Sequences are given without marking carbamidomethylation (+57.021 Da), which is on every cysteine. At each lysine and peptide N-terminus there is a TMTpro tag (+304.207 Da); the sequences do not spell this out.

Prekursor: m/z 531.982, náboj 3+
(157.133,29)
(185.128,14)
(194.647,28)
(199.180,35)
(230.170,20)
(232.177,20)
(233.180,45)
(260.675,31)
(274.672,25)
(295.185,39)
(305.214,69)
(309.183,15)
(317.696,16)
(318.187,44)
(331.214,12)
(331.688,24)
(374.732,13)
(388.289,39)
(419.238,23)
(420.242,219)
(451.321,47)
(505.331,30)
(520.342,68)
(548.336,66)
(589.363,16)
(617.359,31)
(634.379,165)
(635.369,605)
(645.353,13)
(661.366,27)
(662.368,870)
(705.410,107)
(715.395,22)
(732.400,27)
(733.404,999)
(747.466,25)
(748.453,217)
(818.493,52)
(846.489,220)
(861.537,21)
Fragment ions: y1 +K at 451.321; y3 +N(-17.03)S at 635.369; y3++ at 318.187; y4 +L at 748.453; y4++ at 374.732; y5 +L at 861.537; b1 +D at 420.242; b3 +LE at 662.368; b4 +A at 733.404; b5 +L at 846.489; y2-H2O at 520.342; y2-H2O++ at 260.675; y3-H2O at 617.359; y3-H2O++ at 309.183; b4-H2O at 715.395; a2 at 505.331; a3 at 634.379; a4 at 705.410; a5 at 818.493; internal AL-CO at 157.133; internal AL at 185.128; tag ion at 305.214
Possible identities: {"DLEALLN(-17.03)SK": "favoured"}
Measured neutral mass: 1592.924 Da

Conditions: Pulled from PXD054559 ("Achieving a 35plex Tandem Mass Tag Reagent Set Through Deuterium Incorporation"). Taxon: Homo sapiens. Digestion: trypsin. The method of fragmentation was HCD.